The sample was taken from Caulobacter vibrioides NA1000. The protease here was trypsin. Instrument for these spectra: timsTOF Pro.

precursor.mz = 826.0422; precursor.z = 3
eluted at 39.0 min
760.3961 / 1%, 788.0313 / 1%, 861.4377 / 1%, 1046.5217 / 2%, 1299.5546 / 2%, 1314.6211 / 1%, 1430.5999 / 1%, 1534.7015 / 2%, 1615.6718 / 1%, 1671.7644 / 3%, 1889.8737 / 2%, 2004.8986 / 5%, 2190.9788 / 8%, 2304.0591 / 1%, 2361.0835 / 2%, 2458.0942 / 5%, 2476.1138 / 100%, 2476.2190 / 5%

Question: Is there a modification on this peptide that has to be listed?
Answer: No, none.

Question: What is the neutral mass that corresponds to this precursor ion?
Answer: Evaluating 3 × (m/z − 1.00728) gives 2475.105 Da.

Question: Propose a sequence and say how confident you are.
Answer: DGLWDAFHGYHMGQTAENIASR 99%

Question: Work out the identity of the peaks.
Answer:
- 2476.1138: p
- 2190.9788: y(19)
- 2004.8986: y(18)
- 1671.7644: y(15)
- 2361.0835: y(21)
- 1889.8737: y(17)
- 1534.7015: y(14)
- 1299.5546: b(11)
- 1046.5217: y(10)
- 861.4377: y(8)
- 1615.6718: b(14)
- 1314.6211: y(12)
- 1430.5999: b(12)
- 760.3961: y(7)
- 2304.0591: y(20)

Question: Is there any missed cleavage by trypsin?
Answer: No.